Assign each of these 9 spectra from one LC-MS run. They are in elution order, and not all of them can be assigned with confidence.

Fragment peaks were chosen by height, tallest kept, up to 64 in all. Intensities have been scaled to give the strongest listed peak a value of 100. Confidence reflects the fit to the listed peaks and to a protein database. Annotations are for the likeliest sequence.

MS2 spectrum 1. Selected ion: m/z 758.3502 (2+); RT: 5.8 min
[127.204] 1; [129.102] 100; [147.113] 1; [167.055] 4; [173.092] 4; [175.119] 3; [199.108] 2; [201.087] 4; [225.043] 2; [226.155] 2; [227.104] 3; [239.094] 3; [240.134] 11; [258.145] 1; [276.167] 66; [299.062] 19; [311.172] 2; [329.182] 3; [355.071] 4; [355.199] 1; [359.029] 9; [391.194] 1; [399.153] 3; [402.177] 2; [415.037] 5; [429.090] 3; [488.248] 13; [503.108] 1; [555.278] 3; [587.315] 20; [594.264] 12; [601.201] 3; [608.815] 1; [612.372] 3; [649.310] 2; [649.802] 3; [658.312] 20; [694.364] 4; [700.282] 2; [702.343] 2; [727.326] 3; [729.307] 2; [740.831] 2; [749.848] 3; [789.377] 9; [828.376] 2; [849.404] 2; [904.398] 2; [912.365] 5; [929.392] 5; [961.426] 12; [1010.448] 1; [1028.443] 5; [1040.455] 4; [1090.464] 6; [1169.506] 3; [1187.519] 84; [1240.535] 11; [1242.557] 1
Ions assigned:
- 175.119: y_1+ +R
- 276.167: y_2+ +T
- 391.194: y_3+ +D
- 488.248: y_4+ +P
- 587.315: y_5+ +V
- 702.343: y_6+ +D
- 789.377: y_7+ +S
- 904.398: y_8+ +D
- 961.426: y_9+ +G
- 1090.464: y_10+ +E
- 1187.519: y_11+ +P
- 594.264: y_11++
- 658.312: y_12++ +K
- 201.087: b_2+ +AE
- 329.182: b_3+ +K
- 555.278: b_5+ +PE
- 727.326: b_7+ +GD
- 929.392: b_9+ +SD
- 1240.535: b_12+ +VPD
- 1169.506: y_11-H2O+
- 649.310: y_12-H2O++
- 649.802: y_12-NH3++
- 311.172: b_3-H2O+
- 912.365: b_9-NH3+
- 1010.448: b_10-H2O+
- 173.092: a_2+
- 199.108: internal-PE-CO
- 226.155: internal-KP
- 227.104: internal-PE
- 240.134: internal-EK-H2O
- 258.145: internal-EK
- 355.199: internal-EKP
- 399.153: internal-PEGD
Putative IDs:
#1 AEKPEGDSDVPDTR (99%)
Modified residues: none
Cleavage: one end was not made by the enzyme
Order taken from the database: A1-E2

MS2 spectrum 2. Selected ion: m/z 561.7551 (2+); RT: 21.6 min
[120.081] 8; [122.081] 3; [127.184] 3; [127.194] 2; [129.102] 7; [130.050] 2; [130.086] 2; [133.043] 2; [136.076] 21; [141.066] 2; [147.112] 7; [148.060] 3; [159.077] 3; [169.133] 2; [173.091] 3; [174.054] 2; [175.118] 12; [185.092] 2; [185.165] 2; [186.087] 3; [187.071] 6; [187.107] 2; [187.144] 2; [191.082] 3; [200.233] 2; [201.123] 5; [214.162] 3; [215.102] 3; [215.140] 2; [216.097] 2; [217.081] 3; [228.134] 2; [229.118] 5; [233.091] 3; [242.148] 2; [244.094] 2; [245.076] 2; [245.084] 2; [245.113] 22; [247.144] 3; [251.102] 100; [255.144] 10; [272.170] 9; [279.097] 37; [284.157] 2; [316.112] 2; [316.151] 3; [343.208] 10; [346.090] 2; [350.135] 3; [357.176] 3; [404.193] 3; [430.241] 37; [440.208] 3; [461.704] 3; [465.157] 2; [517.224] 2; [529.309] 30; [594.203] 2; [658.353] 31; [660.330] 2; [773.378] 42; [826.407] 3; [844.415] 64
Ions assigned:
- 175.118: y_1+ +R
- 272.170: y_2+ +P
- 343.208: y_3+ +A
- 430.241: y_4+ +S
- 529.309: y_5+ +V
- 658.353: y_6+ +E
- 773.378: y_7+ +D
- 844.415: y_8+ +A
- 279.097: b_2+ +DY
- 350.135: b_3+ +A
- 465.157: b_4+ +D
- 594.203: b_5+ +E
- 255.144: y_2-NH3+
- 826.407: y_8-H2O+
- 251.102: a_2+
- 141.066: internal-SA-H2O
- 159.077: internal-SA
- 187.071: internal-AD
- 187.107: internal-VS
- 201.123: internal-EV-CO
- 217.081: internal-DE-CO
- 229.118: internal-EV
- 245.076: internal-DE
- 316.112: internal-ADE
- 316.151: internal-EVS
- 136.076: imm Y
Putative IDs:
#1 DYADEVSAPR (99%)
Modified residues: none
Cleavage: one end was not made by the enzyme
Order taken from the database: D1-Y2

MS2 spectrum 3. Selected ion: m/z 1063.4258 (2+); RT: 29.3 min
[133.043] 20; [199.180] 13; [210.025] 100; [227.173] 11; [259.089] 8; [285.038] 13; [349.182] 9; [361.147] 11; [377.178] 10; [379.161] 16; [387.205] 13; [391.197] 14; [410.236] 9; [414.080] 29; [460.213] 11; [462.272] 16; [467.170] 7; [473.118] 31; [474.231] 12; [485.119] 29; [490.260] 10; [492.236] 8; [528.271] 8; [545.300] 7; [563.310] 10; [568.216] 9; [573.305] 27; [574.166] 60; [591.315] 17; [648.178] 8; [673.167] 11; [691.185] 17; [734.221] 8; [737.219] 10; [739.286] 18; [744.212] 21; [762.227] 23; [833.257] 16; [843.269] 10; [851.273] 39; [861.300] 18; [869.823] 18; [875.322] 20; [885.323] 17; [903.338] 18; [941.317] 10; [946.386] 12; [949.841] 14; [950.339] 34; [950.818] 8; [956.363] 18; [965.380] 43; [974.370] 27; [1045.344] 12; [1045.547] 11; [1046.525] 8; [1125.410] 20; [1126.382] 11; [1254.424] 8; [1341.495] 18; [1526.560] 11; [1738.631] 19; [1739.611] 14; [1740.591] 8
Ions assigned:
- 467.170: y_3+ +C(+57.02)C(+57.02)K
- 568.216: y_4+ +T
- 739.286: y_6+ +GN
- 965.380: y_8+ +PE
- 1125.410: y_9+ +C(+57.02)
- 1341.495: y_11+ +SE
- 1526.560: y_13+ +GQ
- 1738.631: y_15+ +PD
- 869.823: y_15++
- 949.841: y_16++ +C(+57.02)
- 861.300: y_15-NH3++
- 941.317: y_16-NH3++
- 133.043: imm C(cam)
Putative IDs:
#1 KVC(+57.02)PDGQSEC(+57.02)PEGNTC(+57.02)C(+57.02)K (99%)
Modified residues: carbamidomethylation on C3, carbamidomethylation on C10, carbamidomethylation on C16 and carbamidomethylation on C17
Cleavage: one end was not made by the enzyme
Order taken from the database: K1-V2, P4-D5, G6-Q7, S8-E9, P11-E12, G13-N14, C16-K18

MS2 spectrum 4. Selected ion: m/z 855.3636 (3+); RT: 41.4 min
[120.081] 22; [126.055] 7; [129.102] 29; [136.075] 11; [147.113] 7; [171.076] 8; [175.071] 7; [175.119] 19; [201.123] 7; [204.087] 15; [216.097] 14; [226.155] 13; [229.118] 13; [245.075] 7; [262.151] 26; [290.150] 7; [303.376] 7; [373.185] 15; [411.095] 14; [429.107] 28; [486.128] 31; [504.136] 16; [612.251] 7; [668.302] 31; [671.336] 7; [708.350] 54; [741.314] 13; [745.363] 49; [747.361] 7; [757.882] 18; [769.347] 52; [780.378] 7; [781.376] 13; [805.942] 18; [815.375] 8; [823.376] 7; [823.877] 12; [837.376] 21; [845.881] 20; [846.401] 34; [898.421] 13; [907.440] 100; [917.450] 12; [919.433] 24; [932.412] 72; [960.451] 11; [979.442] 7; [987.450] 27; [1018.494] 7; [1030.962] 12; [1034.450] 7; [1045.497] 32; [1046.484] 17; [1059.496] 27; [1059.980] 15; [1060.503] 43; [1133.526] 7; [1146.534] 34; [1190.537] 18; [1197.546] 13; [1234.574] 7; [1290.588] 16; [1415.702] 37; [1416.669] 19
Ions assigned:
- 175.119: y_1+ +R
- 745.363: y_6+
- 373.185: y_6++
- 846.401: y_7+ +T
- 917.450: y_8+ +A
- 1018.494: y_9+ +T
- 1133.526: y_10+ +D
- 1190.537: y_11+ +G
- 1415.702: y_13+ +PK
- 708.350: y_13++
- 757.882: y_14++ +V
- 907.440: y_17++ +PSD
- 987.450: y_18++ +C(+57.02)
- 1030.962: y_19++ +S
- 1059.496: y_20++ +G
- 769.347: y_22+++ +ST
- 504.136: b_5+
- 898.421: y_17-H2O++
- 429.107: b_4-H2O+
- 486.128: b_5-H2O+
- 226.155: internal-PK
Putative IDs:
#1 C(+39.99)DSTGSC(+57.02)PSDVPKGDTATPEC(+57.02)ALR (70%)

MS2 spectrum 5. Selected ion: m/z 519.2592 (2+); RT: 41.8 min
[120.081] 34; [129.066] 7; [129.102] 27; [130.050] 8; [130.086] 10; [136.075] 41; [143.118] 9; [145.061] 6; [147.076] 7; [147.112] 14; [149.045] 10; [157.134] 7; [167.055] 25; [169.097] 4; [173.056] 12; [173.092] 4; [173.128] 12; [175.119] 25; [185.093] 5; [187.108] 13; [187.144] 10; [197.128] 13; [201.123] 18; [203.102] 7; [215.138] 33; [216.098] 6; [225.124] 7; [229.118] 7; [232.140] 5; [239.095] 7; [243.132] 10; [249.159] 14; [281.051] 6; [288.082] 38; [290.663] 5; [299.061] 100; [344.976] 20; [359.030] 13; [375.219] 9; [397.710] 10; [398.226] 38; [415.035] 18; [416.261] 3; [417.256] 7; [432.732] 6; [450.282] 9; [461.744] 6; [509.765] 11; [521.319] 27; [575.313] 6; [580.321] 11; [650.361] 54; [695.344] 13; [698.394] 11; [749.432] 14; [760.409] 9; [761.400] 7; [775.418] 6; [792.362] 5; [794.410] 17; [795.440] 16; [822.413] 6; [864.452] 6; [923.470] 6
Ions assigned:
- 175.119: y_1+ +R
- 450.282: y_3+ +FK
- 521.319: y_4+ +A
- 650.361: y_5+ +E
- 749.432: y_6+ +V
- 375.219: y_6++
- 864.452: y_7+ +D
- 432.732: y_7++
- 173.056: b_2+ +DG
- 288.082: b_3+ +D
- 145.061: a_2+
- 120.081: imm F
Putative IDs:
#1 DGDVEAFKR via the M+1 peak (99%)
Modified residues: none
Order taken from the database: D1-G2, F7-K8

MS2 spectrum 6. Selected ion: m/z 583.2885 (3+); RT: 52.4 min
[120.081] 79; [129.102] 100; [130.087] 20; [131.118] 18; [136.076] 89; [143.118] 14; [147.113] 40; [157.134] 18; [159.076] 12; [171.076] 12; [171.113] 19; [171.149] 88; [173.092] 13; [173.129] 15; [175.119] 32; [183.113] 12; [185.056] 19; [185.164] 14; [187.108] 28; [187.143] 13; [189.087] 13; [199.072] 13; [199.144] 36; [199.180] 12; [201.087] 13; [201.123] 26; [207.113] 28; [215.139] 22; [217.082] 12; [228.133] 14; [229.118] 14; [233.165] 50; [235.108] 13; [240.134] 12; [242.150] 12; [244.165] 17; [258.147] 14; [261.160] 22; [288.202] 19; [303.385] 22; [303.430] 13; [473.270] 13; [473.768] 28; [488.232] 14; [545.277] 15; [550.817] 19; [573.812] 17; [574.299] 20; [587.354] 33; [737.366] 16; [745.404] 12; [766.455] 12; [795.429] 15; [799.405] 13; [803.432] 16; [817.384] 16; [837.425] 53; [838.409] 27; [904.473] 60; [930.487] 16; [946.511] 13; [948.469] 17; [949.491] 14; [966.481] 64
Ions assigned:
- 175.119: y_1+ +R
- 737.366: y_13++
- 817.384: y_14++ +C(+57.02)
Putative IDs:
#1 LC(+57.02)DVDEAEAKEQLAR via the M+1 peak (35%)

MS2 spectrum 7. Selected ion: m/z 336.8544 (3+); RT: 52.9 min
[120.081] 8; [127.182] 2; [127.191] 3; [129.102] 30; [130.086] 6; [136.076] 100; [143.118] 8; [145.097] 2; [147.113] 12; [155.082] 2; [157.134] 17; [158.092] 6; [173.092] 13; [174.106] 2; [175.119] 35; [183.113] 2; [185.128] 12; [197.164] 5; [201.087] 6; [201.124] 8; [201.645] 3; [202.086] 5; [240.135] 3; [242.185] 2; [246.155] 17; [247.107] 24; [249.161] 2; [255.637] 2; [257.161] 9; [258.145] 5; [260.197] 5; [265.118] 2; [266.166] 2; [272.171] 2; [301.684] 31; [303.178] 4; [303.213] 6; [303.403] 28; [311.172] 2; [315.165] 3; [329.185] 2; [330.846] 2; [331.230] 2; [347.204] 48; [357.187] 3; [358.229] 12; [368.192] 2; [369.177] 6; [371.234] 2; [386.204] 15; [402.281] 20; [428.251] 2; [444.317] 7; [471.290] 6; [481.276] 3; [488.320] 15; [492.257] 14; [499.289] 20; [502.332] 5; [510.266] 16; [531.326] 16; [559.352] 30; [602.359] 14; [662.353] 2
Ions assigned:
- 175.119: y_1+ +R
- 303.213: y_2+ +K
- 402.281: y_3+ +V
- 201.645: y_3++
- 531.326: y_4+ +E
- 266.166: y_4++
- 602.359: y_5+ +A
- 301.684: y_5++
- 358.229: y_6++ +L
- 158.092: y_1-NH3+
- 257.161: y_4-H2O++
- 265.118: a_2+
- 330.846: p-NH3+++
- 428.251: internal-AEVK
- 136.076: imm Y
Putative IDs:
#1 EYLAEVKR via the M+1 peak (99%)
Modified residues: none
Order taken from the database: E1-Y2

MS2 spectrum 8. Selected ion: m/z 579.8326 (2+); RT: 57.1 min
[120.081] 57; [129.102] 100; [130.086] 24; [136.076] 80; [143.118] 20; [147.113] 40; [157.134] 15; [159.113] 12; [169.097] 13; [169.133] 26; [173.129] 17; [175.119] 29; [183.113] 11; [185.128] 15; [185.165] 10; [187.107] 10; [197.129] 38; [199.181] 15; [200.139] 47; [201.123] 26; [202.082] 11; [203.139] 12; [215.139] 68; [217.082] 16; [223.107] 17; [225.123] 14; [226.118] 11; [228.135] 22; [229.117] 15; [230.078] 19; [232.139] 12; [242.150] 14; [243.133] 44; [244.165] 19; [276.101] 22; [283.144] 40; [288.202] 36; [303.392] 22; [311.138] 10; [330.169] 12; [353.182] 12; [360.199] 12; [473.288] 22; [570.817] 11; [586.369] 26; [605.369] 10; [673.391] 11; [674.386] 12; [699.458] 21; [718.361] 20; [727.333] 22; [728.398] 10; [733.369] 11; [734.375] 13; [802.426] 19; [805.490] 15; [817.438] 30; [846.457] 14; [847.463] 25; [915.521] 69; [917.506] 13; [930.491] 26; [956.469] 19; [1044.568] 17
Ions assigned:
- 175.119: y_1+ +R
- 360.199: y_3+ +AN
- 473.288: y_4+ +L
- 586.369: y_5+ +I
- 699.458: y_6+ +L
- 915.521: y_8+ +SE
- 1044.568: y_9+ +E
- 243.133: b_2+ +LE
- 330.169: b_3+ +S
- 225.123: b_2-H2O+
- 215.139: a_2+
- 570.817: p-NH3++
Putative IDs:
#1 LESELILANR via the M+1 peak (99%)
Modified residues: none
Order taken from the database: A8-N9

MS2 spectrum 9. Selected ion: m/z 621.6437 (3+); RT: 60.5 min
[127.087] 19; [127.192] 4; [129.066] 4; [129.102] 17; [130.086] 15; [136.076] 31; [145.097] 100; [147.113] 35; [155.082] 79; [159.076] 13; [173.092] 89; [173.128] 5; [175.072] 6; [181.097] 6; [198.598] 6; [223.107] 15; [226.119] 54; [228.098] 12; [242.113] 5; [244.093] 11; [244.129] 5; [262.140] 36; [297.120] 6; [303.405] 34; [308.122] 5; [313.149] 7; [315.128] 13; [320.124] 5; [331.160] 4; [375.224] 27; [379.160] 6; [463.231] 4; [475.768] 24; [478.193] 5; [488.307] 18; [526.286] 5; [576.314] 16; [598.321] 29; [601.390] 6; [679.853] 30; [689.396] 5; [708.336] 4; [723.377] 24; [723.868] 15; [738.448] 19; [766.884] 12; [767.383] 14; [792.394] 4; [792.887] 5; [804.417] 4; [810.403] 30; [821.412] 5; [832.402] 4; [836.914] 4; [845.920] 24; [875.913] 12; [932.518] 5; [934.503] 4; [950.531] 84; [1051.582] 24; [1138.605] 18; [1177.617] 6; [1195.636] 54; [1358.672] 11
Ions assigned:
- 147.113: y_1+ +K
- 262.140: y_2+ +D
- 375.224: y_3+ +I
- 488.307: y_4+ +I
- 601.390: y_5+ +L
- 738.448: y_6+ +H
- 950.531: y_8+ +PD
- 475.768: y_8++
- 1051.582: y_9+ +T
- 526.286: y_9++
- 1138.605: y_10+ +S
- 1195.636: y_11+ +G
- 598.321: y_11++
- 679.853: y_12++ +Y
- 723.377: y_13++ +S
- 766.884: y_14++ +S
- 810.403: y_15++ +S
- 845.920: y_16++ +A
- 173.092: b_2+ +AT
- 244.129: b_3+ +A
- 331.160: b_4+ +S
- 129.102: y_1-H2O+
- 130.086: y_1-NH3+
- 932.518: y_8-H2O+
- 1177.617: y_11-H2O+
- 836.914: y_16-H2O++
- 155.082: b_2-H2O+
- 226.119: b_3-H2O+
- 313.149: b_4-H2O+
- 792.394: b_16-H2O++
- 145.097: a_2+
- 159.076: internal-AS
- 175.072: internal-SS
- 308.122: internal-SYG
- 463.231: internal-PDHL
- 576.314: internal-PDHLI
- 689.396: internal-PDHLII
- 136.076: imm Y
- 767.383: y_14++ iso1
Putative IDs:
#1 ATASSSYGSTPDHLIIDK (75%)

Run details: Protein cleavage by trypsin. Method used for fragmentation: HCD.